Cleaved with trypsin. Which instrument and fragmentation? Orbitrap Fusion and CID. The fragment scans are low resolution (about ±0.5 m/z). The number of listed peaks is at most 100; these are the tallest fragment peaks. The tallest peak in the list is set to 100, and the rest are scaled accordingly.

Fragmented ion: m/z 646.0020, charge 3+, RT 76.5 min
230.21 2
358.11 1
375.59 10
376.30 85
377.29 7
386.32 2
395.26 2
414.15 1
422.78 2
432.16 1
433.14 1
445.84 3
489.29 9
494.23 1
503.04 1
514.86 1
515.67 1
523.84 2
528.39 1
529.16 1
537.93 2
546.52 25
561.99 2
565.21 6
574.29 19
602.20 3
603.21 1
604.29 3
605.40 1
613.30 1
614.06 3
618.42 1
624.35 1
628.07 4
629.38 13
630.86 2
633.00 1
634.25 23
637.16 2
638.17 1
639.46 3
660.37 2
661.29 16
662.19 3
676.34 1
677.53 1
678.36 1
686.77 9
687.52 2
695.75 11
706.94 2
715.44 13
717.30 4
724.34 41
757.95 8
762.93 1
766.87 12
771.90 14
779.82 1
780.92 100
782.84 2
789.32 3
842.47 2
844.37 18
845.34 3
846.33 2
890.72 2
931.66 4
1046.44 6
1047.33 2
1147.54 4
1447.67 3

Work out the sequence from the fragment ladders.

The precursor's neutral mass is 1934.984 Da, given m/z 646.0020 and charge 3+.

The y series is read from the C-terminus and starts from water plus a proton (19.018):
y1 376.30: +357.28 = K(+229.16)
y2 489.29: +112.99 = L/I
y3 546.52: +57.23 = G
y4 661.29: +114.77 = D
Beyond the last y ion, up to the whole peptide (MH+): 1274.70 = an unread stretch

b fragments, read from the N-terminus, starting with one proton (1.007):
b ion 715.44: +714.43 = tentatively K(+229.16) + Q, after taking off the terminal +229.16, order unknown
b ion 844.37: +128.93 = E
b ion 931.66: +87.29 = S
b ion 1046.44: +114.78 = D
b ion 1147.54: +101.10 = T
b ion 1447.67: +300.13 = tentatively H + Y, or N + W, order unknown
Whole peptide (MH+, less water) minus the last b ion: 470.31 = tentatively K(+229.16) + L/I, order unknown

b 1147.54 plus y 661.29 differs from the neutral mass plus two protons by 128.17 = Q

These steps get as far as <714.43>ESDTQDGLK(+229.16), leaving the gaps open. L = Leu or Ile.

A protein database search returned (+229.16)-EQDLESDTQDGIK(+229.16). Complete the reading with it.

Gap 714.43 -> (+229.16)-EQDL (714.375)
The peptide's calculated mass is 1934.984 Da.

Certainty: secure
Fragment ions:
376.30	y1
377.29	y1 isotope
395.26	y5(2+)
445.84	y6(2+)
489.29	y2
537.93	y8-H2O(2+)
546.52	y3
565.21	b8-H2O(2+)
574.29	b8(2+) or a3
629.38	b9-H2O(2+)
661.29	y4
662.19	y4 isotope
686.77	b10-H2O(2+)
695.75	b10(2+)
715.44	b4
724.34	b11(2+)
771.90	b12-H2O(2+)
780.92	b12(2+)
844.37	b5
845.34	b5 isotope
931.66	b6
1046.44	b7
1047.33	b7 isotope
1147.54	b8
1447.67	b11